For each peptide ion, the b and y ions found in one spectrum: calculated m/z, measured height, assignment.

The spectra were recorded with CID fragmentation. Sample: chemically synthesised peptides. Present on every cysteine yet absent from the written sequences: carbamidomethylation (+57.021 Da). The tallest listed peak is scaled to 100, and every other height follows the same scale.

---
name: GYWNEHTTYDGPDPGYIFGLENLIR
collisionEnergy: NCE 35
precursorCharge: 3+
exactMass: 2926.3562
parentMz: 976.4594
mz: [961.547,696.388,927.374,814.478,1074.631,888.363,888.452,830.938,845.842,1057.450,1391.768,1320.588,1536.603,644.373,1267.501,1377.130,1139.561,817.331,757.457,1152.474,1294.715,619.351,802.428,1020.507,768.805,1237.694,753.901,1085.961,1207.024,650.257,537.819,711.291,401.287,983.916,662.765,1261.103,288.203,515.330,1354.143,481.277,989.411,634.254,521.214,1506.795,1690.677,1421.576,1435.675,379.232,1603.848,495.209,1966.824,1204.082,407.171,407.743,394.162,1853.740]
intensity: [100.0,88.4,78.7,67.8,64.6,62.3,62.3,50.2,47.2,46.6,37.1,34.4,32.8,30.1,27.8,24.5,21.6,21.3,18.2,16.3,16.0,15.7,15.7,14.6,14.1,12.6,12.4,12.1,12.1,11.4,9.5,9.4,8.1,7.8,7.5,6.8,6.8,6.2,5.2,5.0,4.8,4.2,3.9,3.6,3.5,3.4,2.3,2.1,2.0,1.7,1.6,1.1,0.9,0.9,0.7,0.4]
ion: ["y8","y12^2+","b16^2+","y7","y9","b7","y16^2+","y15^2+","b15^2+","b18^2+","y12","b23^2+","b13","y5","b10","b24^2+","y20^2+","b14^2+","y6","b9","y11","y10^2+","y14^2+","y18^2+","b13^2+","y10","y13^2+","b19^2+","b21^2+","b5","y9^2+","b12^2+","y3","b17^2+","b11^2+","y22^2+","y2","y4","y23^2+","y8^2+","b8","b10^2+","b4","y13","b15","b12","y24^2+","y6^2+","y14","b8^2+","b17","y21^2+","b3","y7^2+","b6^2+","b16"]

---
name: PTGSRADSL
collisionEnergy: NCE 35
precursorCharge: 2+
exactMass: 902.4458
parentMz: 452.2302
mz: [705.353,806.400,343.161,343.167,199.108,386.683,685.326,772.358,219.134,648.331,403.704,334.161,570.299,499.262,561.299,132.102,256.129,405.198,285.653,250.135,353.180,281.153]
intensity: [100.0,49.3,37.6,37.6,23.0,19.4,15.1,8.5,7.8,5.0,3.9,3.4,3.2,3.2,2.2,1.2,1.1,1.1,1.0,0.5,0.4,0.1]
ion: ["y7","y8","b4","b7^2+","b2","b8^2+","b7","b8","y2","y6","y8^2+","y3","b6","b5","y5","y1","b3","y4","b6^2+","b5^2+","y7^2+","y5^2+"]

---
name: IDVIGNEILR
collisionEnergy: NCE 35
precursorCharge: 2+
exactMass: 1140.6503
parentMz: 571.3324
mz: [701.394,814.478,328.187,457.277,913.547,441.271,644.373,229.118,288.203,401.287,967.546,498.292,530.330,854.462,1028.573,175.119,741.378,514.790,612.335,407.743,351.201]
intensity: [100.0,49.2,41.1,23.7,20.6,20.3,12.3,9.9,7.4,6.3,6.2,4.6,4.6,3.6,3.6,3.0,2.0,1.7,1.3,1.0,0.1]
ion: ["y6","y7","b3","y8^2+","y8","b4","y5","b2","y2","y3","b9","b5","y4","b8","y9","y1","b7","y9^2+","b6","y7^2+","y6^2+"]

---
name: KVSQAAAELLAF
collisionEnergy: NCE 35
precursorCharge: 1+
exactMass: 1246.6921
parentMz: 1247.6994
mz: [1082.620,1011.583,898.499,785.415,656.373,585.336,514.298,1020.536,933.504,734.408,443.261,663.371,805.445,592.334,1119.604,463.292,350.207]
intensity: [100.0,79.5,28.3,12.2,6.6,5.1,2.6,1.2,0.9,0.6,0.5,0.5,0.5,0.5,0.4,0.1,0.1]
ion: ["b11","b10","b9","b8","b7","b6","b5","y10","y9","y7","b4","y6","y8","y5","y11","y4","y3"]

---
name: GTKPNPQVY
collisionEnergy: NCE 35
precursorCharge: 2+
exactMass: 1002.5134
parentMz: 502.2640
mz: [411.727,822.447,723.378,717.357,182.081,281.150,287.171,362.193,473.753,845.452,506.261,423.229,159.076,595.320,409.208,384.224,620.304,298.164,946.499,498.267,249.637]
intensity: [100.0,55.4,30.2,28.5,25.0,17.2,13.5,13.5,6.6,4.6,3.4,2.3,1.0,0.9,0.6,0.5,0.4,0.2,0.1,0.1,0.1]
ion: ["b8^2+","b8","b7","y6","y1","y2","b3","b7^2+","y8^2+","y7","y4","y7^2+","b2","b6","y3","b4","y5","b6^2+","y8","b5","b5^2+"]

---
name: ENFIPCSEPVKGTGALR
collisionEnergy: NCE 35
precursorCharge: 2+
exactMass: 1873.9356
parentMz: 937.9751
mz: [1371.705,686.356,898.547,391.161,742.898,873.454,574.331,1114.621,702.426,816.432,504.245,1027.589,1274.652,977.403,637.830,1173.525,1700.831,416.262,517.309,1484.789,1301.620,794.377,848.361,801.494,761.329,514.298,601.298,850.919,1459.689,359.240,449.777,1074.456,401.251,1587.747,288.203,1516.710,1631.857,651.313,730.348,1358.641]
intensity: [100.0,78.3,24.5,16.4,12.4,11.6,9.0,6.7,6.1,5.2,4.3,3.9,3.8,2.8,2.7,2.6,2.2,1.6,1.3,1.2,1.2,1.1,1.1,1.1,0.9,0.8,0.8,0.7,0.7,0.6,0.6,0.5,0.3,0.3,0.3,0.2,0.1,0.1,0.1,0.1]
ion: ["y13","y13^2+","y9","b3","y14^2+","y16^2+","y6","y11","y7","y15^2+","b4","y10","y12","b8","y12^2+","b10","b16","y4","y5","y14","b11","b15^2+","b7","y8","b6","y10^2+","b5","b16^2+","b13","y3","y9^2+","b9","y8^2+","b15","y2","b14","y15","b11^2+","b13^2+","b12"]

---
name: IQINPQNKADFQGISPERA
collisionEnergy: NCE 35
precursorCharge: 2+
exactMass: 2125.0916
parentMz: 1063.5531
mz: [829.418,1004.516,942.982,1190.580,886.440,1657.829,1122.590,559.283,1119.543,729.389,1432.718,1318.675,472.251,1019.029,857.448,1007.563,560.275,1567.823,1771.872,1397.717,469.277,1654.855,1269.659,672.367,808.431,936.526,1884.956,694.388,784.415,1560.776,1880.950,780.892,355.234,716.863,1454.739,876.457,699.362,566.330,375.199,827.931,635.333,504.285,727.873,1751.907]
intensity: [100.0,83.7,54.0,50.8,48.4,45.5,44.7,44.0,36.3,31.4,19.9,19.4,19.3,18.8,14.4,13.5,11.9,10.4,8.0,8.0,6.6,6.1,5.2,5.1,4.2,4.1,3.7,3.1,2.9,2.7,2.5,2.5,2.4,2.0,1.4,1.4,1.1,1.0,0.7,0.7,0.5,0.3,0.3,0.2]
ion: ["y15^2+","y9","y17^2+","y11","y16^2+","y15","b10","y5","y10","y7","y13","y12","y4","b18^2+","y8","b9","y10^2+","b14","y16","b12","b4","b15","b11","y6","b7","b8","y17","b6","b14^2+","y14","b17","y14^2+","b3","y13^2+","b13","b16^2+","b12^2+","b5","y3","b15^2+","b11^2+","b9^2+","b13^2+","b16"]

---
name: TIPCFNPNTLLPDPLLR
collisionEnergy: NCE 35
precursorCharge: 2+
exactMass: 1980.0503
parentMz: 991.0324
mz: [883.967,710.420,498.340,823.504,1248.731,1271.645,1362.774,519.321,1158.561,1483.725,936.588,944.429,733.334,1509.842,1766.926,1037.635,940.509,1806.946,619.291,1693.862,1151.678,1045.477,613.367,1368.698,835.440,755.425,830.387,1669.873,681.891,472.222,288.203,312.192,576.343,401.287]
intensity: [100.0,13.1,7.8,6.2,5.6,4.1,2.1,1.9,1.8,1.5,1.3,1.3,1.0,0.7,0.7,0.7,0.5,0.4,0.3,0.3,0.3,0.3,0.3,0.2,0.2,0.2,0.1,0.1,0.1,0.1,0.1,0.1,0.1,0.1]
ion: ["y15^2+","y6","y4","y7","y11","b11","y12","y9^2+","b10","b13","y8","b8","b6","y13","y15","y9","y16^2+","b16","b5","b15","y10","b9","y5","b12","y14^2+","y13^2+","b7","y14","y12^2+","b4","y2","b3","y10^2+","y3"]